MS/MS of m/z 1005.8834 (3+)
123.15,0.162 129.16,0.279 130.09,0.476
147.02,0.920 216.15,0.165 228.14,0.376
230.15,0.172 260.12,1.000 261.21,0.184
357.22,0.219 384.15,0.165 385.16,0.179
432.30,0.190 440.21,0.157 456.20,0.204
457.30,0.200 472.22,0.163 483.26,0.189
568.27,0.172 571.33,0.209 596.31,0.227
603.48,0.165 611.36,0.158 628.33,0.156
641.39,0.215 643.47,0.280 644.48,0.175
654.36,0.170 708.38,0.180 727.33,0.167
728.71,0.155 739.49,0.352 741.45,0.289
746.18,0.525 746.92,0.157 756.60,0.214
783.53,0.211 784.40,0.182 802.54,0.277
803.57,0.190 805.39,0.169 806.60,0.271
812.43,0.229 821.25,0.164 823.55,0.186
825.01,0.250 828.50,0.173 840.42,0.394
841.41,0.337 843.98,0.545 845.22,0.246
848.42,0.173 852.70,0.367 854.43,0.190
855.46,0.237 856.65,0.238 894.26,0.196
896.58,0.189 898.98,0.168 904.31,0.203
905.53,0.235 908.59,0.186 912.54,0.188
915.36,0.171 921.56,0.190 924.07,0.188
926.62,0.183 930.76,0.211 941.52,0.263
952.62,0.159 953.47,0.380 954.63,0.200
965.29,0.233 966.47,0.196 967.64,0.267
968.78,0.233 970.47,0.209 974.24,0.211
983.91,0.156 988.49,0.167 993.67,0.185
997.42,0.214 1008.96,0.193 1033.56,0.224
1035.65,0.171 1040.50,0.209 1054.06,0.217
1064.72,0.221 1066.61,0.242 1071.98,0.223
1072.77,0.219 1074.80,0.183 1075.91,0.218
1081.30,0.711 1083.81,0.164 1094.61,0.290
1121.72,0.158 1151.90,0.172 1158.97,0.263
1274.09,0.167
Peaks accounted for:
| m/z | ion |
|---|---|
| 147.02 | y1+ +Q |
| 260.12 | y2+ +I |
| 472.22 | y4+ +VI |
| 855.46 | y8+ |
| 228.14 | b2+ +LN |
| 357.22 | b3+ +E |
| 456.20 | b4+ +V |
| 571.33 | b5+ +D |
| 783.53 | b7+ +LV |
| 896.58 | b8+ +L |
| 1033.56 | b9+ +H |
| 746.18 | b13++ |
| 802.54 | b14++ +I |
| 852.70 | b15++ +T |
| 953.47 | b17++ +VT |
| 1081.30 | b19++ +KQ |
| 843.98 | b15-H2O++ |
Top hit: LNEVDLVLHSLEQITVTKQPNGDVIIQ
Estimated probability: 0.99
Close rivals: none
Monoisotopic mass: 3014.6288 Da | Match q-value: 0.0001

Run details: Digestion enzyme: trypsin. Setup: Orbitrap Fusion, HCD. Fragment m/z values are accurate only to about 0.5.